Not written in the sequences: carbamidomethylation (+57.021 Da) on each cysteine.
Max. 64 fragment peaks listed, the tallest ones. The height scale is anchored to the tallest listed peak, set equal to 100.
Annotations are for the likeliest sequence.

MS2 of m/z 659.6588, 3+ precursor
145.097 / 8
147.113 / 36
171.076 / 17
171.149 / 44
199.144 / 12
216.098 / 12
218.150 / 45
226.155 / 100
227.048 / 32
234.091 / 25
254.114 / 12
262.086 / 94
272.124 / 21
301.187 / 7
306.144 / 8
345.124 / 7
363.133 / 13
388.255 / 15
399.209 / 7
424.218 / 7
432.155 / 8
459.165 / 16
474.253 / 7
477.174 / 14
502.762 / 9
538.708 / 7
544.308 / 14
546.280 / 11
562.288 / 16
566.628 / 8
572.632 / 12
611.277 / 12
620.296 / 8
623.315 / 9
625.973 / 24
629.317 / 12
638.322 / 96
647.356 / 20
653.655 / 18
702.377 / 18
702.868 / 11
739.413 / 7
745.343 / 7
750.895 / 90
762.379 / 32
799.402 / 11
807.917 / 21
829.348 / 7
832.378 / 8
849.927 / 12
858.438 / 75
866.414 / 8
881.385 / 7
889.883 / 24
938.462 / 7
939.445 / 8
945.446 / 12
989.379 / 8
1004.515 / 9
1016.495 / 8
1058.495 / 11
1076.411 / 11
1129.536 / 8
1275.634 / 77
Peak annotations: 147.11 -> y1 +K, 218.15 -> y2 +A, 388.26 -> y4 +GI, 647.36 -> y6 +CV, 762.38 -> y7 +D, 474.25 -> y9^2+ +GK, 1004.52 -> y10 +G, 502.76 -> y10^2+, 546.28 -> y11^2+ +S, 1275.63 -> y13 +PS, 638.32 -> y13^2+, 750.90 -> y15^2+ +PK, 807.92 -> y16^2+ +N, 858.44 -> y17^2+ +T, 572.63 -> y17^3+, 938.46 -> y18^2+ +C, 625.97 -> y18^3+, 262.09 -> b2 +TC, 363.13 -> b3 +T, 477.17 -> b4 +N, 629.32 -> y13-H2O^2+, 799.40 -> y16-NH3^2+, 849.93 -> y17-NH3^2+, 345.12 -> b3-H2O, 459.17 -> b4-H2O, 234.09 -> a2, 653.66 -> parent-H2O^3+, 216.10 -> int. TN, 226.16 -> int. PK, 254.11 -> int. PSS-H2O, 272.12 -> int. PSS, 432.16 -> int. DCVG
Leading candidate: TCTNPKPSSGGKDCVGIAK - 99%
PTMs: only the fixed ones | Monoisotopic mass: 1975.9455 Da | Intensity explained: 72% | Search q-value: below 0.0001 | Protein: Uncharacterized protein (NEMVEDRAFT_v1g112324, A7SBG8) | Taxon: Nematostella vectensis

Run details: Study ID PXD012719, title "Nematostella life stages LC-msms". Material from Nematostella vectensis was analysed. Peptides were generated by digestion with trypsin. Measured on Q Exactive (HCD).